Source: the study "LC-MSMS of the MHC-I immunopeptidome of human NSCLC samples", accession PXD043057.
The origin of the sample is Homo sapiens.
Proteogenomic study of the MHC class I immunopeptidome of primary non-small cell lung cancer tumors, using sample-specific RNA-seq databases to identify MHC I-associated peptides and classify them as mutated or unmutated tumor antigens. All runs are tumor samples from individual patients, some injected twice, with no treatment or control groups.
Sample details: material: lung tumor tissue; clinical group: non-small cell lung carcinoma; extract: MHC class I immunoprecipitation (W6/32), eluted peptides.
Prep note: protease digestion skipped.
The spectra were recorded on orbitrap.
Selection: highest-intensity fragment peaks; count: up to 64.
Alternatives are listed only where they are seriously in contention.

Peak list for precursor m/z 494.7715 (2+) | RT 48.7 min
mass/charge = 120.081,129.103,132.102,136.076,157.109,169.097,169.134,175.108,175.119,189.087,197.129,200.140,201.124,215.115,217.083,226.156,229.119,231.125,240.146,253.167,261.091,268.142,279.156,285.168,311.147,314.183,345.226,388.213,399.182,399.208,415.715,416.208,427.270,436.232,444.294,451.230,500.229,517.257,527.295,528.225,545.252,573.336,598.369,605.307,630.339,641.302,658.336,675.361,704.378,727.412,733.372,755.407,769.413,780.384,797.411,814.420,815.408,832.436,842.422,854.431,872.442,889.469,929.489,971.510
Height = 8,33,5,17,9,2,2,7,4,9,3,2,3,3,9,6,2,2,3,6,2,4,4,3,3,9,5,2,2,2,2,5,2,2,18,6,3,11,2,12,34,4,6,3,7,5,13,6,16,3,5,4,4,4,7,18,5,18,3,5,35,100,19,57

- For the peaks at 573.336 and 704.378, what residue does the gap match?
  The peaks are 131.042 apart, matching methionine (M) with residue mass 131.040.

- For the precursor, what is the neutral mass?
  From (m/z − 1.00728) × 2 we get 987.528 Da.

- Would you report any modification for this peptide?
  No reportable modification.

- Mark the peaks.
  y2	175.108
y4	444.294
y5	573.336
y6	704.378
y7	832.436
b2	285.168
b3	416.208
b4	545.252
b5	658.336
b7++	436.232
y3-NH3	314.183
y4-NH3	427.270
y7-NH3	815.408
b2-NH3	268.142
b3-NH3	399.182
b4-NH3	528.225
b6-NH3	797.411
b6-NH3++	399.208
b7-NH3	854.431
a3	388.213
a4	517.257
a5	630.339

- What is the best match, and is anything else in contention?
  RQMEIRGV
Probability correct: 99%